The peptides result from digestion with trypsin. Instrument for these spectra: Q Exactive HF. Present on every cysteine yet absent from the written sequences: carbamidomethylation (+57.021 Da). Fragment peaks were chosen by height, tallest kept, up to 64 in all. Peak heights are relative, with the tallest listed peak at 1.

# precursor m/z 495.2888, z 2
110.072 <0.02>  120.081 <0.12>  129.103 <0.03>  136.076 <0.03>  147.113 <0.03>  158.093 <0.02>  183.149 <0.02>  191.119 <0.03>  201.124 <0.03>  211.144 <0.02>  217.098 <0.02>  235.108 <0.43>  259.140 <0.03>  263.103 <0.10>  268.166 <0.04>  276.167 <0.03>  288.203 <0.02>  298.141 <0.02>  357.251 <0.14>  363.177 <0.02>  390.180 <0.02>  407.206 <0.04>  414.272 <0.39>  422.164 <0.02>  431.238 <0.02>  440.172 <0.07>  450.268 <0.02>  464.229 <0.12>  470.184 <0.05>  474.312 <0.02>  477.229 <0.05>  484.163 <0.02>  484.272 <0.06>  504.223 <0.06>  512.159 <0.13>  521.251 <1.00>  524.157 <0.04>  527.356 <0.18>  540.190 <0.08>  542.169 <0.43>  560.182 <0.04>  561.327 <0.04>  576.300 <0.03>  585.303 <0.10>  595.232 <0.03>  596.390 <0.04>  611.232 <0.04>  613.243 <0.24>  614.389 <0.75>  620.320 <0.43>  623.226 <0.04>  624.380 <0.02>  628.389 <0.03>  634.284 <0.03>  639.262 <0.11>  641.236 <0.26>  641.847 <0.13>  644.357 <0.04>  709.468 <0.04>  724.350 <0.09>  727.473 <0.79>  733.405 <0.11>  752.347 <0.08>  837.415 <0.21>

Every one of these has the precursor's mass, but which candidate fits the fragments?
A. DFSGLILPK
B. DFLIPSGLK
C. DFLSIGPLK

Answer: C
Count of matched b and y ions: 4 for A, 4 for B and 8 for C.

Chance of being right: 0.99
Interpreted peaks: 120.081 (imm F) | 129.103 (y1-18) | 147.113 (y1) | 235.108 (a2) | 263.103 (b2) | 268.166 (internal-IGP) | 357.251 (y3) | 414.272 (y4) | 527.356 (y5) | 576.300 (b5) | 614.389 (y6) | 709.468 (y7-18) | 727.473 (y7)